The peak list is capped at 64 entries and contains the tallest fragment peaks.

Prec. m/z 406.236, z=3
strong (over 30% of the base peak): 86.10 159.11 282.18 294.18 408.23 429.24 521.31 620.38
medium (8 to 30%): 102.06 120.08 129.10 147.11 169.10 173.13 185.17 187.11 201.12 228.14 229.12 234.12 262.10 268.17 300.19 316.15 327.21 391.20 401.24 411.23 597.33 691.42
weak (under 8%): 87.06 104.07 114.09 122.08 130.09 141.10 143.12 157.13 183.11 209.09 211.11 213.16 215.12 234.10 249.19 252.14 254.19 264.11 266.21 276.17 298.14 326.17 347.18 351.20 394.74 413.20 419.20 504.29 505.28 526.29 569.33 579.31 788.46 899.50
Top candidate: ISVEPAVLNFK
How sure: high, 99%
Other contenders: n/a
Modifications: none | Share of listed intensity explained: 88% | Bonds covered: 9 of 10 | Neutral mass: 1215.686 Da
Fragment ions: imm(L/I) (86.10), y4+ (521.31), y2+ (294.18), b3-H2O+ (282.18), y3+ (408.23), b4+ (429.24), internal SV-CO (159.11), y5+ (620.38), internal LN (228.14), y1+ (147.11), y1-H2O+ (129.10), internal SV (187.11), imm(F) (120.08), b2+ (201.12), y3-NH3+ (391.20), internal PA (169.10), a4+ (401.24), internal VLN (327.21), b6+ (597.33), internal SVE (316.15), y6+ (691.42), internal VE (229.12), internal PAV (268.17), b3+ (300.19), a2+ (173.13), b4-H2O+ (411.23), internal VL-CO (185.17), imm(E) (102.06), b5+ (526.29), internal VL (213.16), y7+ (788.46), internal PA-CO (141.10), y2-H2O+ (276.17), y1-NH3+ (130.09), internal VEP (326.17), imm(N) (87.06), b2-H2O+ (183.11), b6-H2O+ (579.31), y7++ (394.74), internal SVEP (413.20), y4-NH3+ (504.29), internal VE-H2O (211.11), internal EPA (298.14), y8-H2O+ (899.50), a6+ (569.33)

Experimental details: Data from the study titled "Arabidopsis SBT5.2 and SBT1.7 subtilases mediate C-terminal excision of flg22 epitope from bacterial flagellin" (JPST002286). Sample conditions: organism: Arabidopsis thaliana; strain: Columbia; material: submerged culture medium; genotype: wild type; medium: B5 liquid medium with 1% sucrose; extract: Lys-C/trypsin digest. Enzymatic digestion was performed using trypsin. MS instrument: Q Exactive | fragmentation: HCD.